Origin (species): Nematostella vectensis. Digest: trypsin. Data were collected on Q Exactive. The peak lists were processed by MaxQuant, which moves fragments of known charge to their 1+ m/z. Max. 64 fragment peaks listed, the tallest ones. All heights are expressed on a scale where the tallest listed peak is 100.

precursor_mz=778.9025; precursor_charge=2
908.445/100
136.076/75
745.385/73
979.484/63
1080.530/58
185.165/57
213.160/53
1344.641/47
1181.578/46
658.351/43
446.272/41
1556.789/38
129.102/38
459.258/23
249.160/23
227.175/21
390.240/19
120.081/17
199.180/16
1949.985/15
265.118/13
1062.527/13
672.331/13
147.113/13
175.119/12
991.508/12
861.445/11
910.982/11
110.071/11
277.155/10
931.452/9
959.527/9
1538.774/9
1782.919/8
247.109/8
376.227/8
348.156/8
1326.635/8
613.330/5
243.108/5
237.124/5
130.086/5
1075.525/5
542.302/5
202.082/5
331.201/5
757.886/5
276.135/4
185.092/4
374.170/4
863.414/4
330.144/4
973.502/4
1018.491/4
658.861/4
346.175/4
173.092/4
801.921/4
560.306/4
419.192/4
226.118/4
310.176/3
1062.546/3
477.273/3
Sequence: LVYTTAYSPDGTLR
How sure: 99%
Modified residues: none
Calculated mass: 1555.7882 Da
Cleavages seen: 9 of 13
Source protein: Anoctamin (NEMVEDRAFT_v1g30680, A7RKU9)
Protein positions: 688-701
Observed mass: 1555.790 Da
Marked peaks: 136.076 [immonium Y] | 173.092 [int TA] | 175.119 [y(1)] | 185.092 [int SP] | 185.165 [a(2)] | 213.160 [b(2)] | 237.124 [int YT-CO] | 247.109 [int YT-H2O] | 265.118 [int YT] | 330.144 [int YSP-H2O] | 348.156 [int YSP] | 376.227 [b(3)] | 419.192 [int AYSP] | 446.272 [y(4)] | 459.258 [b(4)-H2O] | 477.273 [b(4)] | 560.306 [b(5)-H2O] | 658.351 [y(6)] | 745.385 [y(7)] | 908.445 [y(8)] | 979.484 [y(9)] | 1062.527 [y(10)-H2O] | 1080.530 [y(10)] | 1181.578 [y(11)] | 1326.635 [y(12)-H2O] | 1344.641 [y(12)] | 1556.789 [p]